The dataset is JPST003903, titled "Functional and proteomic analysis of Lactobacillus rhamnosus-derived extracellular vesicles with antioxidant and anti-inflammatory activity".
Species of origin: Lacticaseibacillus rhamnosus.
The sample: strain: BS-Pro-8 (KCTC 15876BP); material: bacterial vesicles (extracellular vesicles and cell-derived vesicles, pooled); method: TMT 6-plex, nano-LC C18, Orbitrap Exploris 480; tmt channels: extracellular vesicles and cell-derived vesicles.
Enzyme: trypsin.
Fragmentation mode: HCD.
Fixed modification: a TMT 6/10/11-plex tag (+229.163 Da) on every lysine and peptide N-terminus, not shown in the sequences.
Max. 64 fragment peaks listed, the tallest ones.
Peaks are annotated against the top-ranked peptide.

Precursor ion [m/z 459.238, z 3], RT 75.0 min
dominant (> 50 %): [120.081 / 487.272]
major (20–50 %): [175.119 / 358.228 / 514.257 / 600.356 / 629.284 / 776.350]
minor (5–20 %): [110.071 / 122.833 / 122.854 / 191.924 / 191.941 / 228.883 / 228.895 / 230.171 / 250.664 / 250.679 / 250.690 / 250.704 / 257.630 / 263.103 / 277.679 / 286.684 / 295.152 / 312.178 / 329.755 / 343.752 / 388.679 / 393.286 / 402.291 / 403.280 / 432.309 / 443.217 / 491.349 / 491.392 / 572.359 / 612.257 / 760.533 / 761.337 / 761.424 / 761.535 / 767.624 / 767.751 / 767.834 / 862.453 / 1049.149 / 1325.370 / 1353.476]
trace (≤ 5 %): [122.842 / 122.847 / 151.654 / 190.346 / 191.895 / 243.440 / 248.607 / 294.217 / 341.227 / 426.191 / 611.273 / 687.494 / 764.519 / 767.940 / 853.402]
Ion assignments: {"y1": 175.119, "y2": 312.178, "y3": 443.217, "y4": 514.257, "y4^2": 257.630, "y5": 629.284, "y6": 776.350, "y6^2": 388.679, "b1": 358.228, "b2": 487.272, "b3": 600.356, "b5": 862.453, "y2-17": 295.152, "y3-17": 426.191, "y5-18": 611.273, "y5-17": 612.257, "a3": 572.359, "int FD": 263.103, "immonium H": 110.071, "immonium F": 120.081, "whole tag": 230.171}
Possible identities:
  QEIFDAMHR [almost certain]
Modifications: only the fixed ones | Molecular formula: C57[13C]4H95N16[15N]O17S | Calculated mass: 1374.6917 Da | Matched intensity: 59% | Bonds covered: 8 of 8 | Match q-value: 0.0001 | Source protein: UPF0237 protein BWR10_04005 (BWR10_04005, A0A2A5L4Z7) | Precursor neutral mass: 1374.692 Da